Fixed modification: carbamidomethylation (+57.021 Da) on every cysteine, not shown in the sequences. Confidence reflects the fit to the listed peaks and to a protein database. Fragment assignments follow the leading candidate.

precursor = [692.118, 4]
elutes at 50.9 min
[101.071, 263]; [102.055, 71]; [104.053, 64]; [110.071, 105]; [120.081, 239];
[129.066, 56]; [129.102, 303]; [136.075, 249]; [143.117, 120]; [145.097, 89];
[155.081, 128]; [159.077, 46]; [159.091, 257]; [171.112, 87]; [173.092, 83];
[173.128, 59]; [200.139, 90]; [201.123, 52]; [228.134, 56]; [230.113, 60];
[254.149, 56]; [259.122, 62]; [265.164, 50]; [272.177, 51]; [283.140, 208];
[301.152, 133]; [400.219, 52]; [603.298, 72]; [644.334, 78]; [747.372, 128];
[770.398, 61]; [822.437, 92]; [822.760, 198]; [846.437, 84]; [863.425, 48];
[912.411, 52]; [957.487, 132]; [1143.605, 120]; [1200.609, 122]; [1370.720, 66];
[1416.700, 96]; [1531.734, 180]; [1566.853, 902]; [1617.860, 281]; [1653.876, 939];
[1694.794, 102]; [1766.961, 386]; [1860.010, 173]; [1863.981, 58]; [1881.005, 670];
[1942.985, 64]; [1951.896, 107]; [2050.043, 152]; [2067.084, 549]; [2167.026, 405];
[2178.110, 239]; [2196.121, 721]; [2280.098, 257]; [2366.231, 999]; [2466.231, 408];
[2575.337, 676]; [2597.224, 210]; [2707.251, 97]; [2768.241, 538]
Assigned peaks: imm Q 101.071; imm E 102.055; y1-H2O 129.066; int GI-CO 143.117; a2 145.097; b2-H2O 155.081; imm W 159.091; int GI 171.112; b2 173.092; int LS-CO 173.128; int QV-CO 200.139; int LS 201.123; int QV 228.134; int TQ 230.113; int PVG 254.149; b3-H2O 283.140; b3 301.152; b4 400.219; y4 603.298; y21 3+ 822.437; y7 957.487; y11 1370.720; y13 1566.853; y14 1653.876; y15 1766.961; y16-NH3 1863.981; y16 1881.005; y17-NH3 2050.043; y17 2067.084; y18-H2O 2178.110; y18 2196.121; y20 2366.231; y22-H2O 2575.337
Candidate: ATQVGIEWNLSPVGRVTPKEWRNQ (99%)
Theoretical neutral mass: 2764.4409 Da; Explained intensity: 63%; Taxon: Homo sapiens; Order not shown by the fragments: A1-T2, G5-I6, P12-V13, G14-T17, P18-E20, W21-Q24

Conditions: This sample is of Homo sapiens origin. Sample details: material: jejunum biopsy tissue; extract: peptides, guanidine HCl homogenate, acetonitrile precipitation, HLB solid phase extraction, reduced and alkylated. The workflow contained no protease digestion step. Instrument used: Q Exactive.